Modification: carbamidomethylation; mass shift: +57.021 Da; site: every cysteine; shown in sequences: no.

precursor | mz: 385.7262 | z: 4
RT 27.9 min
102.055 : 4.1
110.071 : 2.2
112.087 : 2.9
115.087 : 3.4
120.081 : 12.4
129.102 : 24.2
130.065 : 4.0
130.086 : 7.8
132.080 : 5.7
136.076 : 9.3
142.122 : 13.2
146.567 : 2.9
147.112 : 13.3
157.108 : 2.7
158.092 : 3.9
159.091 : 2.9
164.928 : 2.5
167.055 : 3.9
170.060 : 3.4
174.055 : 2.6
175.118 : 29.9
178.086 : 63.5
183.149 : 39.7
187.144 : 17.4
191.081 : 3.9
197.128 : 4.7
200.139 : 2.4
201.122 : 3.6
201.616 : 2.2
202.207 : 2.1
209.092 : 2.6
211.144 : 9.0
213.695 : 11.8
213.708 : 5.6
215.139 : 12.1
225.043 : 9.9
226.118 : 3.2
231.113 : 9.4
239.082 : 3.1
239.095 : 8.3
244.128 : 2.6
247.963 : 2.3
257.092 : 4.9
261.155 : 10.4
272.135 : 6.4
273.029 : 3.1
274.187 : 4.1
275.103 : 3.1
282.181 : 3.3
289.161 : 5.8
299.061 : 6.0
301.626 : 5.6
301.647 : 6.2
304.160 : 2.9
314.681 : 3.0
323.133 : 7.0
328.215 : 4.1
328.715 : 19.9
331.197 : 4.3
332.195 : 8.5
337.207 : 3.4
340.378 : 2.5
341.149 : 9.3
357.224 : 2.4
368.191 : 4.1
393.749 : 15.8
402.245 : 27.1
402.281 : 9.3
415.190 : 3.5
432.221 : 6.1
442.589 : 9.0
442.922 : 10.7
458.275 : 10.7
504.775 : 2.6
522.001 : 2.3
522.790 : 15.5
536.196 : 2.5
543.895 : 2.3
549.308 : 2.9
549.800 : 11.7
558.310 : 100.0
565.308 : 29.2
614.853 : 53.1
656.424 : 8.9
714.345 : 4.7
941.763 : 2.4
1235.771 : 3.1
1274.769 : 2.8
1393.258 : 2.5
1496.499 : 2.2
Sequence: ITPIAEEIRDKVR (99%)
Modifications: none
Molecular formula: C67H118N20O21
Error: -1.5 ppm
Backbone bonds with an ion: 10 of 12
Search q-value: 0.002
Taxon: Xenopus laevis
Observed mass: 1538.876 Da
Order not shown by the fragments: I1-T2, R9-D10
Matched peaks:
* 558.310 = y9^2
* 614.853 = y10^2
* 175.118 = y1
* 187.144 = a2
* 393.749 = y6^2
* 522.790 = y8^2
* 215.139 = b2
* 549.800 = y9-NH3^2
* 458.275 = y7^2
* 442.922 = y11^3 isotope
* 402.281 = y3
* 442.589 = y11^3
* 332.195 = y11^4
* 197.128 = b2-H2O
* 274.187 = y2
* 102.055 = immonium E
* 158.092 = y1-NH3
* 337.207 = y5^2
* 282.181 = int PIA
* 549.308 = y9-H2O^2
* 112.087 = immonium R-NH3
* 157.108 = y1-H2O

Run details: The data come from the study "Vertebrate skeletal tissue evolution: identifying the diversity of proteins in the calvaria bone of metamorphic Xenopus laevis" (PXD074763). Derived from Xenopus laevis. Experimental condition: material: calvaria bone (frontoparietal); time: stage NF60 (metamorphic tadpole). Peptides were produced with trypsin as the protease. Mass spectrometer: Q Exactive HF-X. Fragmentation method: HCD.